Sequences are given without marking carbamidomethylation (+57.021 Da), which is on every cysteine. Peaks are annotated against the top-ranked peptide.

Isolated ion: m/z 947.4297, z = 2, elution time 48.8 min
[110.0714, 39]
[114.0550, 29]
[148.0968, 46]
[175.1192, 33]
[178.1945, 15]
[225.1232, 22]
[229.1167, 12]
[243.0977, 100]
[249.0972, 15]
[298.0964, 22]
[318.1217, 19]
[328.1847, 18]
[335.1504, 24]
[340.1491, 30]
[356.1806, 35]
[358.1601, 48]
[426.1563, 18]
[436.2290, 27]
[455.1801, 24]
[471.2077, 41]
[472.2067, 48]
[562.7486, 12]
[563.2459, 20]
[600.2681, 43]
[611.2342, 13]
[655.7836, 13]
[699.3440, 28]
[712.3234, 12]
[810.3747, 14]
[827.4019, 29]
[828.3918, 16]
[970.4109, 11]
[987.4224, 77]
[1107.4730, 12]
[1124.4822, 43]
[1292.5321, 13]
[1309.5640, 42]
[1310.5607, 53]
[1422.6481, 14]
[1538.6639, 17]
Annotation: 175.1192: y1 +R; 335.1504: y2 +C; 600.2681: y4 +QH; 699.3440: y5 +V; 827.4019: y6 +Q; 987.4224: y7 +C; 1124.4822: y8 +H; 562.7486: y8(2+); 1309.5640: y10 +GQ; 472.2067: b4; 1422.6481: b12; 318.1217: y2-NH3; 455.1801: y3-NH3; 810.3747: y6-NH3; 970.4109: y7-NH3; 1107.4730: y8-NH3; 1292.5321: y10-NH3; 229.1167: int. LD; 298.0964: int. HC; 340.1491: int. ELD-H2O; 358.1601: int. ELD; 426.1563: int. QHC; 436.2290: int. IGQH; 110.0714: imm(H); 1310.5607: y10 isotope
Assignment: (+43.01)-AELDIGQHCQVQHCR 0.85
Mods: carbamylation on the N-terminus | Molecular formula: C75H120N28O26S2 | Calculated mass: 1892.8370 Da | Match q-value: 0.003 | Precursor neutral mass: 1892.845 Da

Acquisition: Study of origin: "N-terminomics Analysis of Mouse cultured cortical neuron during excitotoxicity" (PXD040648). The sample was taken from Mus musculus. Experimental condition: strain: C57BL/6; material: primary cortical neurons (embryonic, 7 days in vitro); medium: neurobasal medium with B27; extract: N-terminal peptide enrichment (TAILS); fraction: fraction 2. The peptides result from digestion with trypsin. Fragmentation by HCD; spectra measured on LTQ Orbitrap.